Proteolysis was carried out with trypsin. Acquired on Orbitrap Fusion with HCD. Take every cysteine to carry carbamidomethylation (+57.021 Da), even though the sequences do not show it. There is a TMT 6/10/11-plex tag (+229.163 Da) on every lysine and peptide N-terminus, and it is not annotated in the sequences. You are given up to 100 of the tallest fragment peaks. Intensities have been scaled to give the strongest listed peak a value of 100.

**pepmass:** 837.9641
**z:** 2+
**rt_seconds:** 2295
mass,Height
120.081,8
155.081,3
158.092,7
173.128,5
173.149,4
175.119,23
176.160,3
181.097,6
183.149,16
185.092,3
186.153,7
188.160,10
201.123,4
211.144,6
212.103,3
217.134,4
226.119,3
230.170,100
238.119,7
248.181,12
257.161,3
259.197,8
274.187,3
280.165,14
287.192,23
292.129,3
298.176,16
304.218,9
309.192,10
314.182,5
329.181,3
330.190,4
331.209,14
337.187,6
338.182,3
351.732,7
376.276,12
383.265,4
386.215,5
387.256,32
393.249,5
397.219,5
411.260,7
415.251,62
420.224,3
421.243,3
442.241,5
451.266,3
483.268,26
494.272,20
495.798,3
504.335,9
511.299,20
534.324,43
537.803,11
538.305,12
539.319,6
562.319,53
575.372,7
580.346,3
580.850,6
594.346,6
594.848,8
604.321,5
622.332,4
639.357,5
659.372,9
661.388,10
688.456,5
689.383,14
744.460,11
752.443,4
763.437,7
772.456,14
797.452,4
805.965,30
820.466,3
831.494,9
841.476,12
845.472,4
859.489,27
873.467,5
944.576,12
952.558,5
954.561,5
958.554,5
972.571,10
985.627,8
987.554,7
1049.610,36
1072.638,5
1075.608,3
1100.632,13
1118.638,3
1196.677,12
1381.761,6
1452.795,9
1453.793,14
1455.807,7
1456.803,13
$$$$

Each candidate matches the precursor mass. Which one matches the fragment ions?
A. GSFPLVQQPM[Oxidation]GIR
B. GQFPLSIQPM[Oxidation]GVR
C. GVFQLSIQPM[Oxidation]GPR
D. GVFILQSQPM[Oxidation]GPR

Selected: B, GQFPLSIQPM[Oxidation]GVR.

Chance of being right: 99%
Peaks accounted for: 230.170: cleaved tag, 415.251: b2, 562.319: b3, 534.324: a3, 1049.610: y10-CH4SO, 387.256: a2, 805.965: parent-CH4SO^2+, 859.489: b6, 287.192: b1, 175.119: y1, 511.299: y5-CH4SO, 298.176: PLS internal, 772.456: b5, 280.165: PLS-H2O internal, 331.209: y3, 1100.632: b8, 841.476: b6-H2O, 944.576: a7, 1196.677: y11-CH4SO, 744.460: a5, 972.571: b7, 831.494: a6, 659.372: b4, 259.197: a1, 120.081: Imm-F, 158.092: y1-NH3, 411.260: PLSI internal, 539.319: PLSIQ internal, 314.182: y3-NH3, 954.561: b7-H2O, 952.558: y9-CH4SO, 1072.638: a8, 639.357: y6-CH4SO, 752.443: y7-CH4SO, 622.332: y11-NH3^2+, 257.161: y2-NH3, 329.181: SIQ internal, 274.187: y2